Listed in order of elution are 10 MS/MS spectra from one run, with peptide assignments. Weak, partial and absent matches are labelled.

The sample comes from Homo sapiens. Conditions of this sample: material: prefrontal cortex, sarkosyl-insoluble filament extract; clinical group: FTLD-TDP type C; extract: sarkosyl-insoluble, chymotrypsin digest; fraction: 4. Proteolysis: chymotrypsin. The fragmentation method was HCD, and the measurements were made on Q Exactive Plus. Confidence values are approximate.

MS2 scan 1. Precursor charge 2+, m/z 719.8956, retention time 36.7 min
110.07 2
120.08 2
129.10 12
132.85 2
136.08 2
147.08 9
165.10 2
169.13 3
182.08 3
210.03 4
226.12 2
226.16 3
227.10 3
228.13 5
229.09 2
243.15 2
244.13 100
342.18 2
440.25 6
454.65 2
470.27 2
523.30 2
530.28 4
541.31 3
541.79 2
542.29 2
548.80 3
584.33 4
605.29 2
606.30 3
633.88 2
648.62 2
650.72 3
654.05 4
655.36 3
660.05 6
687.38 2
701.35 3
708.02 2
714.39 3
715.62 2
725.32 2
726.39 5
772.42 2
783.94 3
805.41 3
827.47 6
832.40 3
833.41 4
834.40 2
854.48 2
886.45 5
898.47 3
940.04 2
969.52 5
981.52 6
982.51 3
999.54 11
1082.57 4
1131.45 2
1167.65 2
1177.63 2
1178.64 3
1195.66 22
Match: INNKAC(cam)GKIPVPQ
Reliability: confident
Mods: carbamidomethylation on C6; Monoisotopic mass: 1437.7762 Da; Cleavages seen: 9 of 12; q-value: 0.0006; Source protein: Leucine--tRNA ligase, mitochondrial (LARS2, Q15031); Peptide ends: one end was not made by the enzyme
Assigned peaks:
244.13 → y(2)
1195.66 → b(11)
999.54 → b(9)
147.08 → y(1)
440.25 → y(4)
981.52 → b(9)-H2O
886.45 → b(8)
969.52 → y(9)
228.13 → b(2)
541.31 → b(5)
982.51 → b(9)-NH3
898.47 → y(8)
227.10 → y(2)-NH3
548.80 → b(10)^2+
1178.64 → b(11)-NH3
523.30 → b(5)-H2O
342.18 → b(3)
243.15 → internal NK
470.27 → b(4)
229.09 → internal NN
226.12 → y(2)-H2O

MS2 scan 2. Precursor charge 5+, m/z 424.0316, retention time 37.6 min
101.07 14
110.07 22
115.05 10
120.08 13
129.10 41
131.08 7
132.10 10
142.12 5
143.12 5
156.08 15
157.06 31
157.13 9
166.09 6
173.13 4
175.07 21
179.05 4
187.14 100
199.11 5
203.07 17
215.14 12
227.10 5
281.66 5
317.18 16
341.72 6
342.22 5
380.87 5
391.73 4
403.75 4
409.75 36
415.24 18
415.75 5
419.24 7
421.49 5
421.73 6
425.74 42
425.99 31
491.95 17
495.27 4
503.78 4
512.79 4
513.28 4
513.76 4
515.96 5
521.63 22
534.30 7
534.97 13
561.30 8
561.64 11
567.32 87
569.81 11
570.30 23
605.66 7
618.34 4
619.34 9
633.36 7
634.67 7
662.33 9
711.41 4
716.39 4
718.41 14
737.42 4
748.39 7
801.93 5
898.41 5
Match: TLSDPETRVKIQDAHRLH
Reliability: confident
Mods: none; Monoisotopic mass: 2115.1185 Da; Cleavages seen: 10 of 17; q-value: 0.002; Source protein: WD repeat-containing protein 1 (WDR1, O75083); Peptide ends: one end was not made by the enzyme
Assigned peaks:
187.14 → a(2)
567.32 → y(14)^3+
110.07 → H immonium
491.95 → y(12)^3+
317.18 → y(5)^2+
156.08 → y(1)
101.07 → Q immonium
534.97 → y(13)^3+
215.14 → b(2)
605.66 → y(15)^3+
748.39 → y(6)
633.36 → y(5)
634.67 → y(16)^3+
281.66 → y(4)^2+
737.42 → y(12)^2+
711.41 → internal PETRVK
495.27 → y(8)^2+

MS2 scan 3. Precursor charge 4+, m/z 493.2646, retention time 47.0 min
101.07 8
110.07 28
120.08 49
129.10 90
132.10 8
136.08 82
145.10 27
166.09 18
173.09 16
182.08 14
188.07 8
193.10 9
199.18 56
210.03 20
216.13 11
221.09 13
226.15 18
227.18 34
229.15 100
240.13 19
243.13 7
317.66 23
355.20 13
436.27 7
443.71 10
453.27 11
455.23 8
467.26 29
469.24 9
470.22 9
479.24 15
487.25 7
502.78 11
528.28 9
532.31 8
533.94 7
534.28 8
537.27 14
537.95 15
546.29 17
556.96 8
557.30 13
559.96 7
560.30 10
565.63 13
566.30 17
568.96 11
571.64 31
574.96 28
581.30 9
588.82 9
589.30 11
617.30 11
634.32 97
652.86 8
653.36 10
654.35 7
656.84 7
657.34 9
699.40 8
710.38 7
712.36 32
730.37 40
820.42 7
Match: LLEKGASPHATAKN(deam)GYTPL via the M+1 peak
Reliability: fairly confident
Mods: deamidation on N14; Monoisotopic mass: 1968.0316 Da; Cleavages seen: 10 of 18; Source protein: Ankyrin-2 (ANK2, Q01484)
Assigned peaks:
229.15 → y(2)
136.08 → Y immonium
199.18 → a(2)
730.37 → b(15)-NH3^2+
227.18 → b(2)
467.26 → b(9)^2+
110.07 → H immonium
502.78 → b(10)^2+
653.36 → b(13)^2+ M+1
588.82 → b(12)^2+
132.10 → y(1)
652.86 → b(13)^2+
699.40 → b(7)
710.38 → b(14)^2+
820.42 → b(16)^2+

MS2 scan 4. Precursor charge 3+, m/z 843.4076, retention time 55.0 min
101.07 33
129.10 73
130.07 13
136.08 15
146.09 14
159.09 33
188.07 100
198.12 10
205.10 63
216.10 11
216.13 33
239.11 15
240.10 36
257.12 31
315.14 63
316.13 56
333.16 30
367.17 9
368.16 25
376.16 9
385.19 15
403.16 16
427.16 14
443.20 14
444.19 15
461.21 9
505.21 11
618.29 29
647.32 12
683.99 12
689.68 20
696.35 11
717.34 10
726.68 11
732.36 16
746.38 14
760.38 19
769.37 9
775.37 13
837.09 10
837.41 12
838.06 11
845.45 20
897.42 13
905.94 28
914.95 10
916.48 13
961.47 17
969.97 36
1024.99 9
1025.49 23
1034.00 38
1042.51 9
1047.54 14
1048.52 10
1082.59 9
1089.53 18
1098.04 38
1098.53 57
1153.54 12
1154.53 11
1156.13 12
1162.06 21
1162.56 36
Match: SKC(cam)EIKVAMSKEQYQQQQQW via the M+1 peak
Reliability: confident
Mods: carbamidomethylation on C3; Monoisotopic mass: 2526.1995 Da; Cleavages seen: 15 of 19; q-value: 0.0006; Source protein: Heterogeneous nuclear ribonucleoprotein D0 (HNRNPD, Q14103)
Assigned peaks:
205.10 → y(1)
315.14 → y(2)-H2O
1098.53 → b(18)^2+ M+1
316.13 → y(2)-NH3
1034.00 → b(17)^2+
1098.04 → b(18)^2+
1162.56 → b(19)^2+ M+1
969.97 → b(16)^2+
159.09 → W immonium
101.07 → Q immonium
216.13 → b(2)
257.12 → internal QQ
333.16 → y(2)
618.29 → b(5)
905.94 → b(15)^2+
1025.49 → b(17)-NH3^2+
1162.06 → b(19)^2+
845.45 → b(7)
760.38 → b(13)^2+
1089.53 → b(18)-NH3^2+
961.47 → b(16)-NH3^2+
403.16 → internal C(cam)EI
444.19 → y(3)-NH3
136.08 → Y immonium
385.19 → internal QQQ
1047.54 → b(9)
746.38 → b(6)
443.20 → y(3)-H2O
916.48 → b(8)
897.42 → b(15)-NH3^2+
1153.54 → b(19)-NH3^2+
696.35 → b(12)^2+
505.21 → b(4)
198.12 → b(2)-H2O
717.34 → y(5)
376.16 → b(3)
1024.99 → b(17)-H2O^2+
461.21 → y(3)

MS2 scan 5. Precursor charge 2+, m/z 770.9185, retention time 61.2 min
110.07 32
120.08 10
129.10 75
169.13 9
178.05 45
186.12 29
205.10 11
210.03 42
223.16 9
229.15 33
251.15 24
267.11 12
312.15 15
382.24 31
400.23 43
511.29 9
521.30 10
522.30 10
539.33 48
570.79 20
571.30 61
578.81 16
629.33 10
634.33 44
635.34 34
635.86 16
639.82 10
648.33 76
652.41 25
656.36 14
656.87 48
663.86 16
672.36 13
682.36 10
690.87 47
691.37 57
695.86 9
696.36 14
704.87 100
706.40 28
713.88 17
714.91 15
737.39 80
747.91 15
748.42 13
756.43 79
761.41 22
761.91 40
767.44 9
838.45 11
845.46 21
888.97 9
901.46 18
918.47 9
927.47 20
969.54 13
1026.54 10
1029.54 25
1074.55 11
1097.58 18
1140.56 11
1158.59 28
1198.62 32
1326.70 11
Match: RIWDTTQKEHLL via the M+1 peak
Reliability: confident
Mods: none; Monoisotopic mass: 1538.8205 Da; Cleavages seen: 7 of 11; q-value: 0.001; Source protein: WD repeat-containing protein 1 (WDR1, O75083)
Assigned peaks:
704.87 → b(11)^2+
648.33 → b(10)^2+
571.30 → b(4)
761.91 → p-NH3^2+
110.07 → H immonium
382.24 → y(3)
1158.59 → b(9)
1029.54 → b(8)
761.41 → p-H2O^2+
570.79 → b(9)-H2O^2+
901.46 → b(7)
696.36 → b(11)-NH3^2+
969.54 → y(8)
639.82 → b(10)-NH3^2+
767.44 → y(6)
511.29 → y(4)
695.86 → b(11)-H2O^2+

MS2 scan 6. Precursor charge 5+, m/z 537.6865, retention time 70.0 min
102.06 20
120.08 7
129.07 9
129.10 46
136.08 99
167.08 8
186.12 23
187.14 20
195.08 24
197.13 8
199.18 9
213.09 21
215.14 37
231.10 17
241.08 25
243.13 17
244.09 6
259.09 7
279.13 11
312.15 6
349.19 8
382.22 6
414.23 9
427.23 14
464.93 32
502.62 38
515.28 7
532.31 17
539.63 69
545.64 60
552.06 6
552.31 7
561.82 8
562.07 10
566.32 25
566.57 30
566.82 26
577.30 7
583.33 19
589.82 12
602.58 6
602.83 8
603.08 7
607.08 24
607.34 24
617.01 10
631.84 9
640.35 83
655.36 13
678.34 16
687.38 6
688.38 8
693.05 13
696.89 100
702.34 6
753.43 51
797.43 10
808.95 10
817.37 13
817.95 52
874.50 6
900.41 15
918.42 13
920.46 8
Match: EEYGKIDTIEIITDRQSGKKRGF via the M+1 peak
Reliability: confident
Mods: none; Monoisotopic mass: 2682.3977 Da; Cleavages seen: 11 of 22; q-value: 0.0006; Source protein: Heterogeneous nuclear ribonucleoproteins A2/B1 (HNRNPA2B1, P22626)
Assigned peaks:
696.89 → y(12)^2+
136.08 → Y immonium
640.35 → y(11)^2+
545.64 → y(14)^3+
817.95 → y(14)^2+
753.43 → y(13)^2+
502.62 → y(13)^3+
215.14 → internal TI
464.93 → y(12)^3+
241.08 → b(2)-H2O
186.12 → internal GK
187.14 → internal TI-CO
102.06 → a(1)
583.33 → y(15)^3+
243.13 → internal IE
532.31 → y(9)^2+
231.10 → a(2)
427.23 → y(11)^3+
693.05 → y(18)^3+
918.42 → b(8)-H2O
655.36 → y(17)^3+
817.37 → b(7)-H2O
589.82 → y(10)^2+
617.01 → y(16)^3+
808.95 → y(14)-H2O^2+
414.23 → internal GKID
631.84 → y(11)-NH3^2+
349.19 → internal YGK
197.13 → internal TI-H2O
688.38 → y(12)-NH3^2+
120.08 → F immonium
259.09 → b(2)
874.50 → y(15)^2+
702.34 → b(6)-H2O

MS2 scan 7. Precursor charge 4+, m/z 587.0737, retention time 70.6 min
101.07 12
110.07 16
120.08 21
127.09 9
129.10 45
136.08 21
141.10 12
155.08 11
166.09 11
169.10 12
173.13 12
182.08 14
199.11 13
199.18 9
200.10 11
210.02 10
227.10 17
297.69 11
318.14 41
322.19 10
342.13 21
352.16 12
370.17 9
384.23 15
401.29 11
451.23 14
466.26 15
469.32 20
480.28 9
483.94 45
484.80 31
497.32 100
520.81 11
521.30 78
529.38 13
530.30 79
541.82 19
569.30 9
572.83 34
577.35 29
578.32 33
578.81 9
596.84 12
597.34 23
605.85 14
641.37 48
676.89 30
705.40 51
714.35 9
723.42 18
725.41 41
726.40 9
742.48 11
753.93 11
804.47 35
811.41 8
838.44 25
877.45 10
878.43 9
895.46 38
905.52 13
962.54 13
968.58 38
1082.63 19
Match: QRVIPEDGPAAQNPENVKRLL via the M+1 peak
Reliability: confident
Mods: none; Monoisotopic mass: 2343.2659 Da; Cleavages seen: 13 of 20; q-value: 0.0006; Source protein: 2-oxoglutarate dehydrogenase complex component E1 (OGDH, Q02218)
Assigned peaks:
497.32 → b(4)
705.40 → b(6)-H2O
641.37 → y(11)^2+
483.94 → y(13)^3+
725.41 → y(13)^2+
895.46 → b(8)
968.58 → y(8)
484.80 → y(8)^2+
676.89 → y(12)^2+
577.35 → b(5)-NH3
838.44 → b(7)
597.34 → y(10)-NH3^2+
342.13 → internal PED
1082.63 → y(9)
541.82 → y(9)^2+
723.42 → b(6)
227.10 → internal PE
384.23 → b(3)
605.85 → y(10)^2+
529.38 → y(4)
199.11 → internal PE-CO
169.10 → internal PA
596.84 → y(10)-H2O^2+
101.07 → a(1)
141.10 → internal PA-CO
200.10 → internal AQ
297.69 → b(5)^2+
753.93 → y(14)^2+
401.29 → y(3)
155.08 → internal GP
877.45 → b(8)-H2O
127.09 → internal GP-CO
878.43 → b(8)-NH3

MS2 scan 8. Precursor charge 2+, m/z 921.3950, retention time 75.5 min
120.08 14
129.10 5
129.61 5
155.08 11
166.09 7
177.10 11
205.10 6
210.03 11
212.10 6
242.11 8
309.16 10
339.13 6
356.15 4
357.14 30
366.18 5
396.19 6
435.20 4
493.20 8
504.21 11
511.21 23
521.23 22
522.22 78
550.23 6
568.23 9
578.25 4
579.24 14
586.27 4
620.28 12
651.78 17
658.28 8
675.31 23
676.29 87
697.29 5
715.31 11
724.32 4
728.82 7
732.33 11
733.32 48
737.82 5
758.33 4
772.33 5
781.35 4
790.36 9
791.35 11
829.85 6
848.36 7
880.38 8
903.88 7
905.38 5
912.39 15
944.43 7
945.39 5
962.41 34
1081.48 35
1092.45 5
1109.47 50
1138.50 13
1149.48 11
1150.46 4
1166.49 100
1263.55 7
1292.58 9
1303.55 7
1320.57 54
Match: GFGDSRGGGGNFGPGPGSN(deam)F
Reliability: confident
Mods: deamidation on N19; Monoisotopic mass: 1840.7765 Da; Cleavages seen: 12 of 19; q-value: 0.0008; Source protein: Heterogeneous nuclear ribonucleoproteins A2/B1 (HNRNPA2B1, P22626)
Assigned peaks:
1166.49 → b(13)
676.29 → y(7)
522.22 → y(5)
1320.57 → b(15)
1109.47 → b(12)
733.32 → y(8)
1081.48 → a(12)
962.41 → b(11)
357.14 → internal PGSN(deam)
511.21 → internal PGPGSN(deam)
651.78 → b(15)-H2O^2+
912.39 → p-H2O^2+
579.24 → y(6)
120.08 → F immonium
1138.50 → a(13)
620.28 → b(6)
155.08 → internal GP
504.21 → y(5)-H2O
791.35 → b(9)
715.31 → y(8)-H2O
1149.48 → b(13)-NH3
177.10 → a(2)
309.16 → internal GPGP
1292.58 → a(15)
242.11 → internal PGS
880.38 → y(9)
658.28 → y(7)-H2O
1303.55 → b(15)-NH3
728.82 → b(17)-H2O^2+
848.36 → b(10)
1263.55 → b(14)
166.09 → y(1)
829.85 → b(19)-H2O^2+
205.10 → b(2)
396.19 → internal PGPGS
212.10 → internal GPG
772.33 → b(18)-H2O^2+
1092.45 → b(12)-NH3
737.82 → b(17)^2+
781.35 → b(18)^2+
724.32 → y(16)-H2O^2+

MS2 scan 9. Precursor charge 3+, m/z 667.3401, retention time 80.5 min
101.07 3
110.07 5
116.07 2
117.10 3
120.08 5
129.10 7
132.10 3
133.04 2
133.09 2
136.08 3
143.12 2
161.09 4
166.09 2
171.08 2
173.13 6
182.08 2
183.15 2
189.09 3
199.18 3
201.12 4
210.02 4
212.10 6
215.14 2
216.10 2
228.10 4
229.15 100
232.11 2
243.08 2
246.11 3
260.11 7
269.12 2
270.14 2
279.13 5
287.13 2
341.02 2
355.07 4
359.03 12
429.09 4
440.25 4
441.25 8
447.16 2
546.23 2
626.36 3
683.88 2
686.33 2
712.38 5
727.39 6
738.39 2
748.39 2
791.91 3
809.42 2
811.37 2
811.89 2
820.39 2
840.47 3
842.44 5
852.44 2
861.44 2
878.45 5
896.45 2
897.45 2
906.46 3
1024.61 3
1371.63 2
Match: TSGATESN(deam)NIAIKGVARFY
Reliability: fairly confident
Next best: TSGATESNN(deam)IAIKGVARFY - doubtful
These differ only in where the modification sits.
Mods: deamidation on N8; Monoisotopic mass: 1999.0011 Da; Cleavages seen: 10 of 18; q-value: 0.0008; Source protein: Cysteine desulfurase (NFS1, Q9Y697)
Assigned peaks (best match):
727.39 → y(13)^2+
712.38 → y(6)
120.08 → F immonium
842.44 → y(15)^2+
161.09 → a(2)
228.10 → b(3)-H2O
626.36 → y(11)^2+
136.08 → Y immonium
906.46 → y(17)^2+
840.47 → y(7)
189.09 → b(2)
791.91 → y(14)^2+
246.11 → b(3)
182.08 → y(1)
171.08 → b(2)-H2O
683.88 → y(12)^2+
216.10 → internal SGA
897.45 → y(17)-H2O^2+

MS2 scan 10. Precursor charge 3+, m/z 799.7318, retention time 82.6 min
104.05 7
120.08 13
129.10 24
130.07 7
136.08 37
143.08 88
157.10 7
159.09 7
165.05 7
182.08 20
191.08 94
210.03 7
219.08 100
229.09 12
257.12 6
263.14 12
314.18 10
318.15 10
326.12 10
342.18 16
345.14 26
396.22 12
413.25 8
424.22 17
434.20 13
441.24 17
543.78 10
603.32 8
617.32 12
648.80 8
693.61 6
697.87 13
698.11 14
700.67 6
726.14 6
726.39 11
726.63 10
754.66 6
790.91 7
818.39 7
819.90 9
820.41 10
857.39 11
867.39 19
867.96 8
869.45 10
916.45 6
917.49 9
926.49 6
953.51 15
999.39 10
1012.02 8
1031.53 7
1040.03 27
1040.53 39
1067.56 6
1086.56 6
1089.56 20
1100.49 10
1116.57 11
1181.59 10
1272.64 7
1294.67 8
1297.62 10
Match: SMVGGNLVINNPDKQKDAGIYY via the M+1 peak
Reliability: leaning
Next best: SMVGGN(deam)LVINNPDKQKDAGIYY - doubtful
The 1 Da shift has two readings: isotope or deamidation.
Source protein: Contactin-1 (CNTN1, Q12860)
Assigned peaks (best match):
219.08 → b(2)
191.08 → a(2)
1040.53 → y(19)^2+ M+1
136.08 → Y immonium
1040.03 → y(19)^2+
345.14 → y(2)
182.08 → y(1)
1089.56 → y(20)^2+
441.24 → internal VINN
342.18 → internal INN
229.09 → internal GGN
869.45 → y(15)^2+
820.41 → y(14)^2+ M+1
318.15 → b(3)
819.90 → y(14)^2+
104.05 → M immonium
1067.56 → y(9)-H2O